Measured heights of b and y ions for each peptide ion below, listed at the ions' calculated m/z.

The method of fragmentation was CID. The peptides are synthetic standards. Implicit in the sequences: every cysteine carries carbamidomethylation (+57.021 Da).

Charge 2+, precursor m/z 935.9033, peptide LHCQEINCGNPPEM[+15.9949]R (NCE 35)
Mz 322.154 Int 3 = y2
Mz 411.181 Int 1 = b3
Mz 448.208 Int 1 = b7 2+
Mz 548.250 Int 3 = y4
Mz 556.734 Int 3 = b9 2+
Mz 645.302 Int 100 = y5
Mz 662.282 Int 2 = b11 2+
Mz 668.282 Int 6 = b5
Mz 759.345 Int 5 = y6
Mz 781.366 Int 11 = b6
Mz 810.832 Int 1 = y13 2+
Mz 816.367 Int 10 = y7
Mz 879.361 Int 4 = y14 2+
Mz 895.409 Int 21 = b7
Mz 976.398 Int 20 = y8
Mz 1055.440 Int 9 = b8
Mz 1090.440 Int 19 = y9
Mz 1203.525 Int 6 = y10
Mz 1226.504 Int 97 = b10
Mz 1323.557 Int 4 = b11
Mz 1332.567 Int 7 = y11
Mz 1420.610 Int 2 = b12
Mz 1460.626 Int 3 = y12
Mz 1549.652 Int 6 = b13
Mz 1620.656 Int 12 = y13

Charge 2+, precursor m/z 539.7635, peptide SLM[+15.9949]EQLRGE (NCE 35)
Mz 201.123 Int 9 = b2
Mz 205.082 Int 17 = y2
Mz 348.159 Int 9 = b3
Mz 361.183 Int 58 = y3
Mz 366.188 Int 2 = y6 2+
Mz 437.726 Int 18 = b7 2+
Mz 439.705 Int 100 = y7 2+
Mz 466.237 Int 12 = b8 2+
Mz 474.267 Int 61 = y4
Mz 477.201 Int 11 = b4
Mz 496.247 Int 20 = y8 2+
Mz 602.326 Int 25 = y5
Mz 605.260 Int 18 = b5
Mz 718.344 Int 24 = b6
Mz 731.368 Int 59 = y6
Mz 874.445 Int 36 = b7
Mz 878.404 Int 39 = y7
Mz 931.467 Int 7 = b8

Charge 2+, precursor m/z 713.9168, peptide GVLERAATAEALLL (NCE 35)
Mz 245.186 Int 5 = y2
Mz 270.181 Int 4 = b3
Mz 358.270 Int 46 = y3
Mz 399.224 Int 3 = b4
Mz 399.727 Int 1 = b8 2+
Mz 429.307 Int 3 = y4
Mz 499.767 Int 2 = b10 2+
Mz 514.809 Int 10 = y10 2+
Mz 535.285 Int 36 = b11 2+
Mz 555.325 Int 11 = b5
Mz 558.350 Int 5 = y5
Mz 579.330 Int 7 = y11 2+
Mz 591.828 Int 100 = b12 2+
Mz 626.362 Int 11 = b6
Mz 629.387 Int 5 = y6
Mz 635.872 Int 10 = y12 2+
Mz 648.370 Int 99 = b13 2+
Mz 685.406 Int 77 = y13 2+
Mz 697.399 Int 16 = b7
Mz 730.435 Int 2 = y7
Mz 798.447 Int 4 = b8
Mz 801.472 Int 3 = y8
Mz 869.484 Int 6 = b9
Mz 872.509 Int 1 = y9
Mz 998.527 Int 8 = b10
Mz 1069.564 Int 10 = b11
Mz 1182.648 Int 22 = b12
Mz 1295.732 Int 2 = b13

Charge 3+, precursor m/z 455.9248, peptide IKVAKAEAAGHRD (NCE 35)
Mz 242.186 Int 7 = b2
Mz 313.654 Int 3 = y6 2+
Mz 341.255 Int 2 = b3
Mz 370.737 Int 1 = b7 2+
Mz 378.175 Int 5 = y7 2+
Mz 406.255 Int 5 = b8 2+
Mz 412.292 Int 5 = b4
Mz 413.694 Int 3 = y8 2+
Mz 427.205 Int 2 = y3
Mz 441.774 Int 2 = b9 2+
Mz 477.741 Int 3 = y9 2+
Mz 484.226 Int 5 = y4
Mz 513.260 Int 14 = y10 2+
Mz 538.814 Int 1 = b11 2+
Mz 555.263 Int 3 = y5
Mz 562.794 Int 100 = y11 2+
Mz 626.300 Int 8 = y6
Mz 826.380 Int 1 = y8